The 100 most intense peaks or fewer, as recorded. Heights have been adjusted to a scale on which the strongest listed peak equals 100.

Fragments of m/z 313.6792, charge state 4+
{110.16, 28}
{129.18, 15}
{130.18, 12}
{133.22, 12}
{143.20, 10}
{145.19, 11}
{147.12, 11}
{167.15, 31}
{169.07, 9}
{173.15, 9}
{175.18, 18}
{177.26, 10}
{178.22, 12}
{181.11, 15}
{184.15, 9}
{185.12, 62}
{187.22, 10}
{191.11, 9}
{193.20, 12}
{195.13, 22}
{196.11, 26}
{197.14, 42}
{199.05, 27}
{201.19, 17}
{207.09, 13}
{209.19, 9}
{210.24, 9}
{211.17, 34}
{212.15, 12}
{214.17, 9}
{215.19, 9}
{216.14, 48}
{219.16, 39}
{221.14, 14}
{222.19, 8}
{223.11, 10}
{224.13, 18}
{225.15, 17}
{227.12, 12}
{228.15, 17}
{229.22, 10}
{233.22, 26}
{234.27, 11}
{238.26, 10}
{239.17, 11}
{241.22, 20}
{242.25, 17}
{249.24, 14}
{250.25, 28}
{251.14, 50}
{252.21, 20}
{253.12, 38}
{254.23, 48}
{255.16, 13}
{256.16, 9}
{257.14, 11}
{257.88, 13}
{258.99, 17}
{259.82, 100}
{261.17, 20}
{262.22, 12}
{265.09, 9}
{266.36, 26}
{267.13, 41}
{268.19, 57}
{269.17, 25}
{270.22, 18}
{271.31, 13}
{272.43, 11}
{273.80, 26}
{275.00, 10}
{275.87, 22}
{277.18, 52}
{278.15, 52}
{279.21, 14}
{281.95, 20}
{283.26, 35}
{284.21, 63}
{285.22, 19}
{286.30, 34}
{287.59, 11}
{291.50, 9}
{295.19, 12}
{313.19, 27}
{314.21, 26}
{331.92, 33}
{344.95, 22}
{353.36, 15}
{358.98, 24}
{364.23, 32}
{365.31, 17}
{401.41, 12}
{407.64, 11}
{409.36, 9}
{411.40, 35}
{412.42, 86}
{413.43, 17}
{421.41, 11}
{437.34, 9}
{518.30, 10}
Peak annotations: 185.12 -> y_1, 284.21 -> y_2, 518.30 -> y_4, 344.95 -> y_6^2+, 167.15 -> y_1-H2O, 110.16 -> imm(H)
Rank 1: QLQGHVAPHVR[Label:13C(6)15N(4)]
P(correct): 0.99
Next best: -
Mods: a heavy SILAC label on R11
Monoisotopic mass: 1250.6872 Da
Backbone bonds with an ion: 4 of 10
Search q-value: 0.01
Protein match: Glycerol-3-phosphate dehydrogenase [NAD(+)] 2, mitochondrial (GPD2, P41911)
Species: Saccharomyces cerevisiae
Precursor neutral mass: 1250.688 Da

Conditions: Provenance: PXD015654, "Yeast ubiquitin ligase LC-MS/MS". The material is from Saccharomyces cerevisiae. Sample conditions: material: cells; medium: synthetic complete medium (SILAC light/heavy); time: early logarithmic phase. Proteolytic enzyme: trypsin. Precursors were fragmented using CID; instrument: LTQ Orbitrap Velos. Fragment m/z values are accurate only to about 0.5.